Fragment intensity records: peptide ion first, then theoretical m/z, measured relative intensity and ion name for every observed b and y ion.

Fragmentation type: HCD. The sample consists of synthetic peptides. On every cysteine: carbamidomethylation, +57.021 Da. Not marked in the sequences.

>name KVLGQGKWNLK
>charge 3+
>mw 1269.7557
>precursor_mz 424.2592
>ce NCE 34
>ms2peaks
(147.11 100) "y1",
(171.13 1) "b3(2+)",
(228.17 15) "b2",
(260.20 51) "y2",
(280.66 1) "y4(2+)",
(341.25 12) "b3",
(344.71 5) "y5(2+)",
(356.23 1) "b7(2+)",
(373.22 15) "y6(2+)",
(374.24 47) "y3",
(398.28 17) "b4",
(437.25 12) "y7(2+)",
(465.76 90) "y8(2+)",
(506.29 3) "b9(2+)",
(522.30 77) "y9(2+)",
(526.33 2) "b5",
(560.32 79) "y4",
(562.83 2) "b10(2+)",
(571.84 24) "y10(2+)",
(583.36 7) "b6",
(688.41 11) "y5",
(711.45 3) "b7",
(745.44 54) "y6",
(873.49 6) "y7",
(930.52 63) "y8",
(1011.57 1) "b9",
(1043.60 8) "y9"

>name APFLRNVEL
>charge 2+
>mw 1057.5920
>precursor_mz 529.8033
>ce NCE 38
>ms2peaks
(132.10 35) "y1",
(169.10 26) "b2",
(316.17 7) "b3",
(399.73 3) "b7(2+)",
(429.25 5) "b4",
(494.28 5) "y8(2+)",
(585.35 10) "b5",
(630.36 30) "y5",
(699.39 29) "b6",
(743.44 56) "y6",
(798.46 12) "b7",
(890.51 100) "y7",
(927.50 13) "b8",
(987.56 18) "y8"

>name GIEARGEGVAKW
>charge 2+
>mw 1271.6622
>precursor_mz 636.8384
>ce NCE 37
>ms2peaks
(171.11 10) "b2",
(205.10 13) "y1",
(300.16 5) "b3",
(333.19 30) "y2",
(357.18 2) "b7(2+)",
(371.19 2) "b4",
(385.69 1) "b8(2+)",
(404.23 6) "y3",
(487.26 1) "y9(2+)",
(527.29 14) "b5",
(534.79 1) "b11(2+)",
(551.79 1) "y10(2+)",
(560.32 1) "y5",
(584.32 2) "b6",
(713.36 21) "b7",
(746.38 1) "y7",
(770.38 55) "b8",
(869.45 78) "b9",
(902.48 2) "y8",
(940.48 100) "b10",
(973.52 3) "y9",
(1068.58 28) "b11",
(1102.56 7) "y10"

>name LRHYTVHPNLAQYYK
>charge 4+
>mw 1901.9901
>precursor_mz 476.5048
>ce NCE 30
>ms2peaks
(147.11 100) "y1",
(204.13 20) "b3(2+)",
(310.18 38) "y2",
(373.53 73) "b9(3+)",
(445.23 26) "y11(3+)",
(454.25 53) "b7(2+)",
(473.24 37) "y3",
(498.76 48) "y8(2+)",
(559.80 68) "b9(2+)",
(567.29 26) "y9(2+)",
(601.30 50) "y4",
(616.34 74) "b10(2+)",
(616.82 27) "y10(2+)",
(651.86 45) "b11(2+)",
(672.34 37) "y5",
(715.89 48) "b12(2+)",
(770.43 75) "b6",
(785.42 28) "y6",
(907.49 24) "b7"

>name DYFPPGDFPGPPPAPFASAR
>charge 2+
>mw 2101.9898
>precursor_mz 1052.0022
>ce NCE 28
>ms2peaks
(175.12 1) "y1",
(246.16 1) "y2",
(279.10 4) "b2",
(333.19 1) "y3",
(404.23 1) "y4",
(426.17 2) "b3",
(505.77 1) "y10(2+)",
(523.22 1) "b4",
(582.81 1) "y12(2+)",
(620.27 1) "b5",
(648.35 5) "y6",
(656.35 2) "y13(2+)",
(719.38 1) "y7",
(790.90 2) "y16(2+)",
(792.32 1) "b7",
(816.44 1) "y8",
(839.42 100) "y17(2+)",
(912.96 7) "y18(2+)",
(939.39 5) "b8",
(1010.54 5) "y10",
(1067.56 2) "y11",
(1093.46 1) "b10",
(1164.62 16) "y12",
(1190.52 1) "b11",
(1311.68 4) "y13",
(1426.71 1) "y14",
(1483.73 1) "y15",
(1580.79 3) "y16",
(1677.84 1) "y17"

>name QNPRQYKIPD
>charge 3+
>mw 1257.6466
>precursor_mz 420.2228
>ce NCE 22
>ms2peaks
(134.04 16) "y1",
(231.10 64) "y2",
(243.11 10) "b2",
(344.18 6) "y3",
(382.20 4) "y6(2+)",
(460.25 6) "y7(2+)",
(472.28 5) "y4",
(508.78 100) "y8(2+)",
(514.79 8) "b8(2+)",
(565.80 14) "y9(2+)",
(763.40 4) "y6"

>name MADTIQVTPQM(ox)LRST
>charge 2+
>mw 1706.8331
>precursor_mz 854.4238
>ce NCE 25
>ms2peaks
(318.11 12) "b3",
(419.16 29) "b4",
(532.24 23) "b5",
(660.30 19) "b6",
(759.37 25) "b7",
(848.43 100) "y7",
(860.42 19) "b8",
(949.48 94) "y8",
(1048.55 55) "y9",
(1176.60 72) "y10"

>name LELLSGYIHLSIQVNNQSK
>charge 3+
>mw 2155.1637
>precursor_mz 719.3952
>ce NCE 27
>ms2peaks
(147.11 2) "y1",
(234.14 5) "y2",
(243.13 97) "b2",
(356.22 43) "b3",
(362.20 2) "y3",
(469.30 6) "b4",
(476.25 3) "y4",
(509.27 2) "y9(2+)",
(590.29 8) "y5",
(634.34 15) "y11(2+)",
(689.36 9) "y6",
(690.88 6) "y12(2+)",
(772.41 2) "y13(2+)",
(776.42 2) "b7",
(800.93 28) "y14(2+)",
(817.42 12) "y7",
(844.44 100) "y15(2+)",
(900.98 64) "y16(2+)",
(930.50 5) "y8",
(957.53 99) "y17(2+)",
(1017.53 24) "y9",
(1022.05 17) "y18(2+)",
(1130.62 10) "y10",
(1226.68 2) "b11",
(1267.68 11) "y11",
(1380.76 3) "y12"